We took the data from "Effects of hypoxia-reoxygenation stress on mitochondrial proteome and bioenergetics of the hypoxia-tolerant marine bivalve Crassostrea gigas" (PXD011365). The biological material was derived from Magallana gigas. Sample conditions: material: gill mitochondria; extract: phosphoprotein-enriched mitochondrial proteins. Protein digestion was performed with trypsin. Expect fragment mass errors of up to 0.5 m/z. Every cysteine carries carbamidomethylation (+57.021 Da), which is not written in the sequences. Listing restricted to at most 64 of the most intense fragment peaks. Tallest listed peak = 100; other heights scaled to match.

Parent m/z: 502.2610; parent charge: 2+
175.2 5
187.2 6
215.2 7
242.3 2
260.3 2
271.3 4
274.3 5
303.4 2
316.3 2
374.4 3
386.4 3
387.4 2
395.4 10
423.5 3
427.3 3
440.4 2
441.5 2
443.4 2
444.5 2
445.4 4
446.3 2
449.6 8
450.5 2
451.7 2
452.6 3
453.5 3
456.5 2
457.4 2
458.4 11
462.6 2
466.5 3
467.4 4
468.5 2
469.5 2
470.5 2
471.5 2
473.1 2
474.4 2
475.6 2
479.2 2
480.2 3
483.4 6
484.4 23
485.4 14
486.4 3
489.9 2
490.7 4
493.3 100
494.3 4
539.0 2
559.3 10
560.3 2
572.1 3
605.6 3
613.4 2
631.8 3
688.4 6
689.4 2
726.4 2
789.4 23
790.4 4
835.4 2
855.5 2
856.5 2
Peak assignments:
175.2  y1
374.4  y3
688.4  y7
789.4  y8
395.4  y8++
215.2  b2
316.3  b3
187.2  a2
484.4  b5-H2O or y5-H2O
559.3  y6 or b6
493.3  p-H2O++
689.4  y7 iso1
790.4  y8 iso1
Interpretation: TLTEGGAAQR 0.99
Modified residues: none
Theoretical neutral mass: 1002.5094 Da
Matched intensity: 57%
Observed mass: 1002.507 Da
Order not fixed by the main ion series: T1-L2, E4-A7, A8-Q9